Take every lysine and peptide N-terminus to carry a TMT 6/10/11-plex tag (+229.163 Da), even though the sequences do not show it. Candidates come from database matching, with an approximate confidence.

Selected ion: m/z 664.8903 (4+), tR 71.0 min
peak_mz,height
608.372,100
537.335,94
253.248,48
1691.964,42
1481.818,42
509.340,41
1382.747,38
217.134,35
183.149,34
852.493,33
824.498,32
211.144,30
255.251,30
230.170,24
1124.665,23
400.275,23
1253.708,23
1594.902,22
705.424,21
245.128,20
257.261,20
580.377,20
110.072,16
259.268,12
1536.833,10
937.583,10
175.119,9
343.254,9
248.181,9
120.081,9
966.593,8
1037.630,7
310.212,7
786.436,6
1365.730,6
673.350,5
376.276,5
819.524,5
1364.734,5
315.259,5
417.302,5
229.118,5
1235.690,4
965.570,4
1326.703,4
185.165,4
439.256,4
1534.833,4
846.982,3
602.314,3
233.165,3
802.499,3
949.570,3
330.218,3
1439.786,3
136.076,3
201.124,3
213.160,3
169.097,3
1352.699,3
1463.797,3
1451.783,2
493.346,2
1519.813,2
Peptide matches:
* LGHAPFIPLVEESAFSSLKR	secure
Modifications: only the fixed ones
Monoisotopic mass: 2655.5154 Da
Mass error: +6.3 ppm
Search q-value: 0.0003
Protein's organism: Pisum sativum
Order not shown by the fragments: S16-K19
Annotation: 175.119 = y1; 819.524 = y5; 966.593 = y6; 1037.630 = y7; 1124.665 = y8; 1253.708 = y9; 1382.747 = y10; 1481.818 = y11; 1594.902 = y12; 1691.964 = y13; 343.254 = b1; 400.275 = b2; 537.335 = b3; 608.372 = b4; 705.424 = b5; 852.493 = b6; 965.570 = b7; 802.499 = y5-NH3; 949.570 = y6-NH3; 1235.690 = y9-H2O; 1364.734 = y10-H2O; 1365.730 = y10-NH3; 1463.797 = y11-H2O; 315.259 = a1; 509.340 = a3; 580.377 = a4; 824.498 = a6; 937.583 = a7; 169.097 = internal AP; 183.149 = internal IP-CO; 185.165 = internal LV-CO; 201.124 = internal SL; 211.144 = internal IP; 213.160 = internal LV; 217.134 = internal PF-CO; 229.118 = internal VE; 245.128 = internal PF; 310.212 = internal PLV; 439.256 = internal PLVE; 110.072 = H immonium; 120.081 = F immonium; 230.170 = whole tag

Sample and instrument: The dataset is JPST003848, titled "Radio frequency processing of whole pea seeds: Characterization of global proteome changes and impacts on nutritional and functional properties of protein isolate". Taxon: Lathyrus oleraceus subsp. oleraceus. The digesting enzyme was trypsin. Source instrument: Q Exactive.